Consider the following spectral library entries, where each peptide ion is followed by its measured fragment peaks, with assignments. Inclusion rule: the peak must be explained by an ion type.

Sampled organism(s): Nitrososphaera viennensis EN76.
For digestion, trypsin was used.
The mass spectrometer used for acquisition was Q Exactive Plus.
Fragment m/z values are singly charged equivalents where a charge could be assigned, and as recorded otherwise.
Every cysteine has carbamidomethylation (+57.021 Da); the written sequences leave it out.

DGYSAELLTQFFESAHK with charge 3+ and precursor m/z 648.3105
136.0757 <10000> = imm Y
145.0603 <445> = a2
147.1128 <193> = y1
159.0762 <715> = internal SA
173.0557 <323> = b2
201.0869 <438> = internal AE
215.1378 <408> = internal LT
227.1755 <139> = internal LL
243.1332 <324> = internal EL
251.1011 <124> = internal YS
284.1708 <452> = y2
288.1199 <1287> = internal SAE
314.1699 <466> = internal AEL
336.1158 <336> = b3
401.2038 <748> = internal SAEL
442.2407 <328> = y4
571.2845 <374> = y5
718.3484 <992> = y6
865.4185 <1340> = y7
976.4496 <299> = y8-NH3
993.4794 <545> = y8
1094.5281 <2756> = y9
1207.6089 <646> = y10
Estimated confidence: very high

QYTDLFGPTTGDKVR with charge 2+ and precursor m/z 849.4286
175.1189 <1165> = y1
264.1330 <2155> = a2
274.1180 <326> = b2-H2O
275.1018 <487> = b2-NH3
292.1299 <1183> = b2
330.1664 <255> = internal TDL
375.1668 <221> = b3-H2O
376.1511 <442> = b3-NH3
380.1455 <240> = internal YTD
393.1762 <467> = b3
402.2823 <1471> = y3
490.1925 <983> = b4-H2O
491.1789 <3125> = b4-NH3
508.2061 <1022> = b4
574.3334 <343> = y5
603.2740 <484> = b5-H2O
621.2838 <421> = b5
840.4253 <1362> = precursor-H2O 2+
873.4768 <3831> = y8
930.5009 <10000> = y9
1077.5667 <6646> = y10
1190.6525 <1859> = y11
1305.6910 <529> = y12
1406.7177 <2192> = y13
Estimated confidence: very high

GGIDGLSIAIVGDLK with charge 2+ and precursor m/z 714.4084
147.1124 <1020> = y1
228.1334 <1666> = b3
260.1967 <1693> = y2
272.1584 <579> = internal SIA
286.1397 <1226> = internal GID
343.1606 <2327> = b4
372.1875 <638> = a5
375.2258 <778> = y3
382.1707 <573> = b5-H2O
400.1812 <1163> = b5
432.2443 <6408> = y4
531.3126 <5904> = y5
582.2848 <603> = b7-H2O
644.3979 <2222> = y6
828.5108 <2709> = y8
915.5456 <10000> = y9
1028.6252 <1113> = y10
1085.6450 <3017> = y11
1200.6748 <2899> = y12
Estimated confidence: very high